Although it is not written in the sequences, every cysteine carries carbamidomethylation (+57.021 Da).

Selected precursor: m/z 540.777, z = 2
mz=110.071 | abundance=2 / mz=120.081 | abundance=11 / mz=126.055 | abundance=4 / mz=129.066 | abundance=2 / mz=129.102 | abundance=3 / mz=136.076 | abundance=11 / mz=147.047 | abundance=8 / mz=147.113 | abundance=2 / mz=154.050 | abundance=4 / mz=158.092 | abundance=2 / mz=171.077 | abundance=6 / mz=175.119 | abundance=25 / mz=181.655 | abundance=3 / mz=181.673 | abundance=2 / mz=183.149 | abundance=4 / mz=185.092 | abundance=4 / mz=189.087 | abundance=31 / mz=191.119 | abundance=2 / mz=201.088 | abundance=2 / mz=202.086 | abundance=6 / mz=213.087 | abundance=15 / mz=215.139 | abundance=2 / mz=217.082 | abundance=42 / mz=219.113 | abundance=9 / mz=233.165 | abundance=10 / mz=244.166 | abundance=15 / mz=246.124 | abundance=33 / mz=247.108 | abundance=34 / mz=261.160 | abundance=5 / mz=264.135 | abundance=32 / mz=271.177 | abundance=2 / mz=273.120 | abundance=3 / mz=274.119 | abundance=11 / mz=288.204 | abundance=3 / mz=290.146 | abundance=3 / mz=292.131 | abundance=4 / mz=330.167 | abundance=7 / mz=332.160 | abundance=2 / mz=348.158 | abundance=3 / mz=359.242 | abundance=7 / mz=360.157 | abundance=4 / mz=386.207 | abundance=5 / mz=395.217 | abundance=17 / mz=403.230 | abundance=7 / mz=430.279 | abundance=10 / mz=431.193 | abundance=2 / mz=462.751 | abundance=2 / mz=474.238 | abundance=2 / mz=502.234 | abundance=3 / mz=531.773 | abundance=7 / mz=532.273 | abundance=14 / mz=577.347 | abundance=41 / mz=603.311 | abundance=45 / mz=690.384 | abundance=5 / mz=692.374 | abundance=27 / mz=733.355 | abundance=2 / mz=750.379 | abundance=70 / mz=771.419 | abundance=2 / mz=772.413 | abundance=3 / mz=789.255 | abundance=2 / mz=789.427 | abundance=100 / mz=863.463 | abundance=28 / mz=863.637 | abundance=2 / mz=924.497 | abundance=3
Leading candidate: QYPDFAALR 0.99
PTMs: none
Formula: C50H73N13O14
Backbone bonds with an ion: 7 of 8
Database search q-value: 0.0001
Protein's organism: Mycobacterium tuberculosis
Measured neutral mass: 1079.539 Da
Fragment assignments: 120.081 = immonium F, 136.076 = immonium Y, 158.092 = y1-NH3, 175.119 = y1, 185.092 = internal PD-CO, 191.119 = internal FA-CO, 213.087 = internal PD, 219.113 = internal FA, 264.135 = a2, 271.177 = y2-NH3, 274.119 = b2-H2O, 288.204 = y2, 292.131 = b2, 359.242 = y3, 360.157 = internal PDF, 395.217 = y7^2, 430.279 = y4, 431.193 = internal PDFA, 502.234 = internal PDFAA, 531.773 = parent-H2O^2, 577.347 = y5, 692.374 = y6, 771.419 = y7-H2O, 789.427 = y7
Likely co-fragmented peptide: SEIFAELDR/2 at m/z 540.27, with 217.082 = b2, 290.146 = y2, 330.167 = b3, 403.230 = y3, 532.273 = y4, 603.311 = y5, 750.379 = y6, 863.463 = y7

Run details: The analysed material came from Mycobacterium tuberculosis H37Rv. enzyme=trypsin. Instrument for these spectra: Orbitrap Eclipse.